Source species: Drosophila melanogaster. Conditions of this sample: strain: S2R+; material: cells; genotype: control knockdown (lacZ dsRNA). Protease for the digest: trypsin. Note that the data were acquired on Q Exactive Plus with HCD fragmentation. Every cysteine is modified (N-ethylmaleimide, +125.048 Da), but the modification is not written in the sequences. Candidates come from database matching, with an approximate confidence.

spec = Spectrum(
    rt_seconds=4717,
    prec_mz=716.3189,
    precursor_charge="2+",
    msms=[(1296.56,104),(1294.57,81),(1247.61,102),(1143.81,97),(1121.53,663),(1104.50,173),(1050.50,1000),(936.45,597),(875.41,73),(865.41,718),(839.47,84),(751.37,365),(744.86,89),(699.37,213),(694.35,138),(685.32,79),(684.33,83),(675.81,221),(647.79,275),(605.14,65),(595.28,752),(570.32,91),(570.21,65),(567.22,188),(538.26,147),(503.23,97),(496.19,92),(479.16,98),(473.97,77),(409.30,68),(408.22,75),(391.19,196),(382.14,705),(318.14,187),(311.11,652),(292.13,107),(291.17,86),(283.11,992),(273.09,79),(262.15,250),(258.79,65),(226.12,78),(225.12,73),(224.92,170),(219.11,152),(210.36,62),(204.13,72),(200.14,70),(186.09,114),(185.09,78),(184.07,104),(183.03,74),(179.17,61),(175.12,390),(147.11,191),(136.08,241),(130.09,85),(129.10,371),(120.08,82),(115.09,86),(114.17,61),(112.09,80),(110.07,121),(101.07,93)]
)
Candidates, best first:
1) M[+15.9949]YANANGVGFESR - 0.99
Chemical formula: C60H90N18O21S
Calculated mass: 1430.6249 Da
Precursor error: -1.1 ppm
Matched intensity: 68%
Cleavages seen: 11 of 12
From protein: Nucleoporin Nup188 (Nup188, A0A0B4K859)
Position in protein: 650-662
Observed mass: 1430.623 Da
Assignments: 1050.50 is y10, 283.11 is a2, 595.28 is y5, 865.41 is y8, 382.14 is b3, 1121.53 is y11, 311.11 is b2, 936.45 is y9, 175.12 is y1, 751.37 is y7, 262.15 is y2, 136.08 is immonium Y, 391.19 is y3, 567.22 is b5, 318.14 is b3-CH4SO, 1104.50 is y11-NH3, 538.26 is y4, 694.35 is y6, 186.09 is AN internal, 479.16 is b4-NH3, 503.23 is b5-CH4SO, 496.19 is b4, 684.33 is precursor-CH4SO++, 120.08 is immonium F, 112.09 is immonium R-NH3